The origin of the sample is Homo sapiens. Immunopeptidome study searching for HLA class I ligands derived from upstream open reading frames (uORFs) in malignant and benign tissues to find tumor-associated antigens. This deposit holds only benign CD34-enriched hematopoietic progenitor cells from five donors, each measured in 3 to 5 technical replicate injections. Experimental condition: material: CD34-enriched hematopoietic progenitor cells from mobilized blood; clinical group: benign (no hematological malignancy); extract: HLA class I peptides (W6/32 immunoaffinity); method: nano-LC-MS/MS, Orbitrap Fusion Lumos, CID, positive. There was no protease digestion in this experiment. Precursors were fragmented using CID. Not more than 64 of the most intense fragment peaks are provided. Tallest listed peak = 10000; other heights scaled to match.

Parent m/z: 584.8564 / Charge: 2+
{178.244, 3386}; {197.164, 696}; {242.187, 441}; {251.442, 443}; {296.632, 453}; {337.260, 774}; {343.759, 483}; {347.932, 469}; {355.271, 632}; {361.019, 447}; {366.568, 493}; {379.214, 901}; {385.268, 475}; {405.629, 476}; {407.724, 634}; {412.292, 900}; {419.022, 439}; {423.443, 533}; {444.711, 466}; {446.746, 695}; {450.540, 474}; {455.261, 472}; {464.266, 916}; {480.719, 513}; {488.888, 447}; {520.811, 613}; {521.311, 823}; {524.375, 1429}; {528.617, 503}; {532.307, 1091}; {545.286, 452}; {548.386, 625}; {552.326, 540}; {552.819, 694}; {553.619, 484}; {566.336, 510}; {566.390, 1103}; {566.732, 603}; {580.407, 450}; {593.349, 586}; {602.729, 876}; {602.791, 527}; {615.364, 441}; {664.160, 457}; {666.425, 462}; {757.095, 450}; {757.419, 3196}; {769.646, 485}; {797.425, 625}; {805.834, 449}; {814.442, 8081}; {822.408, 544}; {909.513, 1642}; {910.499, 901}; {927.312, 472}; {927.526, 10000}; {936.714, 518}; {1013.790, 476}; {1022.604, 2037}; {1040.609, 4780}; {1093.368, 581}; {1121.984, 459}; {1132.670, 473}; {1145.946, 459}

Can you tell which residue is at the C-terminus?
Lysine, written K.

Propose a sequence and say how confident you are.
1. KILGPQGNTIK: 0.99

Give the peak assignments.
y5+ 532.307, y7+ 757.419, y7++ 379.214, y8+ 814.442, y8++ 407.724, y9+ 927.526, y9++ 464.266, y10+ 1040.609, y10++ 520.811, b2+ 242.187, b3+ 355.271, b4+ 412.292, b9+ 909.513, b9++ 455.261, b10+ 1022.604, y9-NH3+ 910.499, b3-H2O+ 337.260, b9-NH3++ 446.746

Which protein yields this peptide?
KH domain-containing, RNA-binding, signal transduction-associated protein 1 (KHDRBS1, Q07666), residues 175 to 185.

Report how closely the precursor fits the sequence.
Using the theoretical m/z of 584.8561, one obtains an error of +0.6 ppm.